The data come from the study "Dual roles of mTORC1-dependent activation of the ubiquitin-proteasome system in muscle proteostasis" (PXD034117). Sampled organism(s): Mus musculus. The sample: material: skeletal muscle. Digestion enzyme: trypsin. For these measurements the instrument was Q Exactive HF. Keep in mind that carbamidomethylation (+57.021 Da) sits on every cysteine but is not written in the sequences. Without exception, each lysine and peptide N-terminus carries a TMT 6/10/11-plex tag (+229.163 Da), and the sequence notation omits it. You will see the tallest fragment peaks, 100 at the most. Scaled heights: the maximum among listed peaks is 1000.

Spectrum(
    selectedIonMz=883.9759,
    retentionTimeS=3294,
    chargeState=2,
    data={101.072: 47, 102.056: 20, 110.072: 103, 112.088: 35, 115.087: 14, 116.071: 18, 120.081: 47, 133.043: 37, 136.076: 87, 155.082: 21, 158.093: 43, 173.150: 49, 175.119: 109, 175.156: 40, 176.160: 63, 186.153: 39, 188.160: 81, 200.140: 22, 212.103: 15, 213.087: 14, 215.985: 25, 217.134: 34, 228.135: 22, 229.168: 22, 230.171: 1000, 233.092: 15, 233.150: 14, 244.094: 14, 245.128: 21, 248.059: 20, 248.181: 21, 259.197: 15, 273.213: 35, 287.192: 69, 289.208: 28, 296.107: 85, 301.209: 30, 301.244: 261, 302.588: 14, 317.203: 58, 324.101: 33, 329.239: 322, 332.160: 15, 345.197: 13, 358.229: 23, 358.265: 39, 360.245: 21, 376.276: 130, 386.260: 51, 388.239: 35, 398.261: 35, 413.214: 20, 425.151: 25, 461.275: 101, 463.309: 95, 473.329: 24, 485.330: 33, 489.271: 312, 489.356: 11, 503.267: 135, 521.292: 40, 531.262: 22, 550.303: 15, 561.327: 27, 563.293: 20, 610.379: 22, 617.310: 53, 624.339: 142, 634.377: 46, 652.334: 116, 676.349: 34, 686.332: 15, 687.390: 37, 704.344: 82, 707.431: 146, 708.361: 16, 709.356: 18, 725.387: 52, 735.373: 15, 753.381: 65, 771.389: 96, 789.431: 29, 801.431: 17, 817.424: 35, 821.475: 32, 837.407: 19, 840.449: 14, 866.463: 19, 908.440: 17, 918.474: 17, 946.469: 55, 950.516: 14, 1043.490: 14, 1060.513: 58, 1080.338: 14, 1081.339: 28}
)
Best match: SADNSLENPFSK
P(correct): 0.99
Competing matches: none found
Chemical formula: C71[13C]8H125N17[15N]2O26; Monoisotopic mass: 1765.9252 Da; Precursor error: +6.8 ppm; Share of listed intensity explained: 40%; Bond coverage: 11 of 11; Protein match: Disabled homolog 2 (Dab2, P98078); Observed mass: 1765.937 Da; Residues the ladder does not order: none
Marked peaks:
- imm. E, 102.056
- imm. F, 120.081
- cleaved tag, 230.171
- a1, 289.208
- b1, 317.203
- PFS internal, 332.160
- y1-H2O, 358.265
- a2, 360.245
- y1, 376.276
- b2, 388.239
- y2, 463.309
- b3, 503.267
- y3, 610.379
- b4, 617.310
- a5, 676.349
- b5-H2O, 686.332
- b5, 704.344
- y4, 707.431
- a6, 789.431
- b6, 817.424
- y5, 821.475
- a7, 918.474
- b7, 946.469
- y6, 950.516
- b8-NH3, 1043.490
- b8, 1060.513